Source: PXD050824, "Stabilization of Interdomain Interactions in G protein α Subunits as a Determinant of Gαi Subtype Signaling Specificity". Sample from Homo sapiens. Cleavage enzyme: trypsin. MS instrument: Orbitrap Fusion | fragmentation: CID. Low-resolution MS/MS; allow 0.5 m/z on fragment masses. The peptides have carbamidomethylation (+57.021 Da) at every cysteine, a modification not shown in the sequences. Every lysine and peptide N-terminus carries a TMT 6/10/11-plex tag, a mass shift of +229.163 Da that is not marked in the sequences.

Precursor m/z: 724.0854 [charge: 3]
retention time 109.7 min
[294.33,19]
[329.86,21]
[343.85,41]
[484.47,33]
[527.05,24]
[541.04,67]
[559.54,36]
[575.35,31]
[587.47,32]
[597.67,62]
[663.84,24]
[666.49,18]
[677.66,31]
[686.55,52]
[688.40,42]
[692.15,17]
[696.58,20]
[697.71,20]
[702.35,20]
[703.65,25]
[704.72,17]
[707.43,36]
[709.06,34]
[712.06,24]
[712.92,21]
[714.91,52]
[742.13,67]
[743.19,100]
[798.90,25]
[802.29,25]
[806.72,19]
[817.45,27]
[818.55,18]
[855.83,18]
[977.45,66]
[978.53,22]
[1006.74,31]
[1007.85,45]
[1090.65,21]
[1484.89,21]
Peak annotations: 575.35 is y5, 688.40 is y6, 817.45 is y7, 977.45 is y8, 1090.65 is y9, 1484.89 is y13, 743.19 is y13++, 587.47 is b1, 294.33 is b1++, 686.55 is b2, 343.85 is b2++, 484.47 is b5++, 541.04 is b6++, 597.67 is b7++, 677.66 is b8++, 742.13 is b9++, 798.90 is b10++, 855.83 is b11++, 559.54 is a1, 818.55 is y7 M+1, 978.53 is y8 M+1
Candidate peptides:
1) KVPPSLLCEINTNAR	99%
Molecular formula: C89[13C]8H166N24[15N]2O27S | Error: -0.1 ppm | Intensity explained: 63% | Cleavages seen: 9 of 14 | Organism: Homo sapiens | Order not fixed by the main ion series: P3-S5, T12-R15